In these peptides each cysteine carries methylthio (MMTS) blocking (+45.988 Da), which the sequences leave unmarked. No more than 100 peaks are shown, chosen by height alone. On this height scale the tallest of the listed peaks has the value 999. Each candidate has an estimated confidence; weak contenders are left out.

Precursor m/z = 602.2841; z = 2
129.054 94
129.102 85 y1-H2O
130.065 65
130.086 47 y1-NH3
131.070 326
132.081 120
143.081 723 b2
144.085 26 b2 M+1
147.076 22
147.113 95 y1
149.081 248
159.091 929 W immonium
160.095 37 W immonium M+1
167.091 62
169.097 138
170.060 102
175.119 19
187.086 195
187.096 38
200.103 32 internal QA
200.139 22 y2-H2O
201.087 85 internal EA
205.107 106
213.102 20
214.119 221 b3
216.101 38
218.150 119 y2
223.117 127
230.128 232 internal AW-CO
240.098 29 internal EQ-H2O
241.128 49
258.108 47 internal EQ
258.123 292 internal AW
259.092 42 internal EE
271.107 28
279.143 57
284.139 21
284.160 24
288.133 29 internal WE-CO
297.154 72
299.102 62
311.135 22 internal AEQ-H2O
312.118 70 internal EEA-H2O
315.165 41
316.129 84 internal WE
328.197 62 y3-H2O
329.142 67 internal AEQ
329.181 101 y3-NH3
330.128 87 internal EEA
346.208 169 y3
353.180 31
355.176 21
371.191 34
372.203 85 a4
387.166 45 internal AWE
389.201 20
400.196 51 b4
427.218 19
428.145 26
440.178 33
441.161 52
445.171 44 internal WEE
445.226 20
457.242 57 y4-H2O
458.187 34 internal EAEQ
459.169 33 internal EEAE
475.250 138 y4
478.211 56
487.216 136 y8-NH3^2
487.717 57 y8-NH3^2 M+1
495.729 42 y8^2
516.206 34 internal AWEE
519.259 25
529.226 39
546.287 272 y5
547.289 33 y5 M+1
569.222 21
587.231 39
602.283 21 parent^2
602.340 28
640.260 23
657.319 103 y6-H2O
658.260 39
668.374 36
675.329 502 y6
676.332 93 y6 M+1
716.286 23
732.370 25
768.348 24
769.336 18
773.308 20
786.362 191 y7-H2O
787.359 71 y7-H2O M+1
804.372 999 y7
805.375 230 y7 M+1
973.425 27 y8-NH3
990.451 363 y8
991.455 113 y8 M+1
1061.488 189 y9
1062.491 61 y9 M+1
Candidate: AAAWEEAEQAK
Reliability: firm, 99%
Not ruled out: none close
Mods: none
Molecular formula: C52H78N14O19
Precursor mass error: -2.6 ppm
Cleavages seen: 9 of 10
Observed mass: 1202.554 Da

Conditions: Sample source (organism): Marchantia polymorpha. The protease used was trypsin. Instrument used: Orbitrap Exploris 480. Fragmentation used: HCD.